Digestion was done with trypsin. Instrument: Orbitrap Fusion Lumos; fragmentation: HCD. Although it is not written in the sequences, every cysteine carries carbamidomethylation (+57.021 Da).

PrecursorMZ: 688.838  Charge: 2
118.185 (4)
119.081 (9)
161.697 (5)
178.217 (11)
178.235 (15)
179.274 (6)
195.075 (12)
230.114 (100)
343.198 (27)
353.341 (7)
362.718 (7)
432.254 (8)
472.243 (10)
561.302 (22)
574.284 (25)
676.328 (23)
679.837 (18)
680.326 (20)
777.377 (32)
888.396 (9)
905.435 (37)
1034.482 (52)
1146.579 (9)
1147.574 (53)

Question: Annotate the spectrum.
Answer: 432.25 y3 | 561.30 y4 | 676.33 y5 | 777.38 y6 | 905.44 y7 | 1034.48 y8 | 574.28 y9^2+ | 230.11 b2 | 343.20 b3 | 472.24 b4 | 679.84 precursor-H2O^2+ | 680.33 precursor-NH3^2+

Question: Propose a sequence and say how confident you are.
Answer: {"TQIEQTN(deam)EERK": 0.99}